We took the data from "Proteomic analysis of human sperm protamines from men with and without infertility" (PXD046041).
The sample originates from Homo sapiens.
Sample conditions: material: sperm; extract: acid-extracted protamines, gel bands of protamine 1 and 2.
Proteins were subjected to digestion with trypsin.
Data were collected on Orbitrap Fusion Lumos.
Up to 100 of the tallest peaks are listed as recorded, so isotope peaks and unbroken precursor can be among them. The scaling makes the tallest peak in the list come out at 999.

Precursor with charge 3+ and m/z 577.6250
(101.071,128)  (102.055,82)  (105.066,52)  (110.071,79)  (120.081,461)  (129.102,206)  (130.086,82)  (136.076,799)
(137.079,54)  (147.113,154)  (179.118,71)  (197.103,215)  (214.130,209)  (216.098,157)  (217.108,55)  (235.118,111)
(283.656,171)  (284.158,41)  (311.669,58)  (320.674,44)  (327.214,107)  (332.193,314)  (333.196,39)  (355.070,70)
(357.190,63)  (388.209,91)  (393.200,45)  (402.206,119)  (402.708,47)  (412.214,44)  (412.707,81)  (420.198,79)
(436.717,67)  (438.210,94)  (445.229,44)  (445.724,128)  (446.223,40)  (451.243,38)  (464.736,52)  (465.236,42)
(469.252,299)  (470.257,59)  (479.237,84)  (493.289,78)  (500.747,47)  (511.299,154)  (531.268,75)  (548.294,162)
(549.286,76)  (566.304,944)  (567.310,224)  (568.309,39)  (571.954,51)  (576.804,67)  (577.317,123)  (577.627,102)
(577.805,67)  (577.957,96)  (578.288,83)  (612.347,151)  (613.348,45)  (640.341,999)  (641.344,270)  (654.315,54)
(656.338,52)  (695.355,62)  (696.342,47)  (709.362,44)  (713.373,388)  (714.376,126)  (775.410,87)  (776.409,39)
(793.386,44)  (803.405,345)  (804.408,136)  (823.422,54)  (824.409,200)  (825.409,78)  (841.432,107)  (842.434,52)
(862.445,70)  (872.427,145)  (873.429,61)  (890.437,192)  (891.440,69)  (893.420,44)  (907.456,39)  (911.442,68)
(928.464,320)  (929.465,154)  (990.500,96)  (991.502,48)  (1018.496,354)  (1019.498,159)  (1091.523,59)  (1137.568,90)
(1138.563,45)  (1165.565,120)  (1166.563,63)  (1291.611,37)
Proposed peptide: none found